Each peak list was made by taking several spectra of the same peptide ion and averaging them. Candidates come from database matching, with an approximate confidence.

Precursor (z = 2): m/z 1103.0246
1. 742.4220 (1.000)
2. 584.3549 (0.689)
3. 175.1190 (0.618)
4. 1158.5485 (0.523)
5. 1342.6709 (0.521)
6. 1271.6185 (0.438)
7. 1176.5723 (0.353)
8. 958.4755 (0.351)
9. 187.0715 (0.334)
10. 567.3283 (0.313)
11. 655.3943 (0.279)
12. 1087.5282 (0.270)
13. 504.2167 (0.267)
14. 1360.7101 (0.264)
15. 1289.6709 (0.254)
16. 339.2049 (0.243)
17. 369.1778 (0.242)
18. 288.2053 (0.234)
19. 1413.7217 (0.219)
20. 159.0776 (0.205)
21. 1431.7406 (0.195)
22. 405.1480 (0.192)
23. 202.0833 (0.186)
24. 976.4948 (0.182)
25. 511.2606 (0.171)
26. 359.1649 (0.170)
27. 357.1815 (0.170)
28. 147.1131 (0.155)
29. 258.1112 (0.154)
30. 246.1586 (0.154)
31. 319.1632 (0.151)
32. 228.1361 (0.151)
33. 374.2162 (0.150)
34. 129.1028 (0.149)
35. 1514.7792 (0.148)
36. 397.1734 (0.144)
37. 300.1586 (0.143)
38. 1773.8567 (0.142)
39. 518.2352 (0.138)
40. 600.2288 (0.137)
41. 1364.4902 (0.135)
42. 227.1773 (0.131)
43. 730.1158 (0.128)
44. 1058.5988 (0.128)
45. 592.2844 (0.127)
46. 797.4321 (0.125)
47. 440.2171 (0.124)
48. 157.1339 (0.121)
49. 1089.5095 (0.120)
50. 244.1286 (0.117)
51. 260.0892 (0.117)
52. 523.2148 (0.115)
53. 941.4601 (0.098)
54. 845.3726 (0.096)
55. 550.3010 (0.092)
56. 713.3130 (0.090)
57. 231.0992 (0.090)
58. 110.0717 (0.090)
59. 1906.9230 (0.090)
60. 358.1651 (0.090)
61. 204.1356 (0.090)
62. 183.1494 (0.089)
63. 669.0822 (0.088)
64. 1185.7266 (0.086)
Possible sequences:
1. DALNSGDTAALAEW[Trioxidation]SAPIQAR [0.99]
PTMs: trioxidation on W14 | Molecular formula: C92H145N27O36 | Calculated mass: 2204.0346 Da | Matched intensity: 64% | Bond coverage: 13 of 20 | Source protein: 5-methyltetrahydropteroyltriglutamate--homocysteine methyltransferase (metE, P25665) | Order taken from the database: D1-A2, N4-T8, A12-E13, P17-I18
Explained peaks: 159.0776 (a2), 175.1190 (y1), 187.0715 (b2), 202.0833 (internal NS), 228.1361 (internal LN), 244.1286 (internal TAA), 246.1586 (y2), 260.0892 (internal SGD), 300.1586 (b3), 339.2049 (internal PIQ), 359.1649 (internal DTAA), 374.2162 (y3), 397.1734 (b4-NH3), 567.3283 (y5-NH3), 584.3549 (y5), 655.3943 (y6), 742.4220 (y7), 845.3726 (b9), 958.4755 (y8-H2O), 976.4948 (y8), 1087.5282 (y9-H2O), 1158.5485 (y10-H2O), 1176.5723 (y10), 1289.6709 (y11), 1342.6709 (y12-H2O), 1360.7101 (y12), 1413.7217 (y13-H2O), 1431.7406 (y13), 1514.7792 (y14-H2O), 1773.8567 (y17-H2O)

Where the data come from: The material is from Escherichia coli. For these spectra the fragmentation method was HCD.